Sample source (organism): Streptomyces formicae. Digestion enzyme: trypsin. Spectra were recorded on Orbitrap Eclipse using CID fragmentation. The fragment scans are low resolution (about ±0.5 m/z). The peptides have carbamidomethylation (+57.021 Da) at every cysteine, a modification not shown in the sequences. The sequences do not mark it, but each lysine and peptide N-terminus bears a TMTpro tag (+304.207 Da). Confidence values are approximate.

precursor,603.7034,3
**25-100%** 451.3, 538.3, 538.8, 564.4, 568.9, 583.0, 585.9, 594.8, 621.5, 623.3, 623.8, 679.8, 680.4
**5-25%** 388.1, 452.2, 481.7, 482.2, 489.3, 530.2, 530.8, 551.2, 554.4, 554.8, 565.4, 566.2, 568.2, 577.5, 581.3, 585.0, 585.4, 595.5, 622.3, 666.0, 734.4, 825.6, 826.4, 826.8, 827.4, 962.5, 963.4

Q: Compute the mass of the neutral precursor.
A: Take the m/z, subtract 1.00728, multiply what remains by 3, and you get 1808.088 Da.

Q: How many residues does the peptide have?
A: 11 residues long.

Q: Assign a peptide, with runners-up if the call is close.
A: VNETVDIIGIK (0.99)

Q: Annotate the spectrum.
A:
* 451.3 = y1
* 452.2 = y1 isotope
* 481.7 = b6²⁺ or y6²⁺
* 538.3 = b7²⁺
* 564.4 = y2
* 565.4 = y2 isotope
* 585.9 = b8-H2O²⁺
* 594.8 = b8²⁺
* 621.5 = y3
* 623.3 = b9²⁺
* 679.8 = b10²⁺
* 734.4 = y4
* 962.5 = b6
* 963.4 = b6 isotope

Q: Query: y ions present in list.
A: y1, y2, y3 and y4.

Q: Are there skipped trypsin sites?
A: Zero.

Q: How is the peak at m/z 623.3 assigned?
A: The signal at m/z 623.3 corresponds to b9²⁺, namely the first 9 residues (VNETVDIIG), charge 2+.

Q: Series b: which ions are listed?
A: b6, b7, b8, b9 and b10.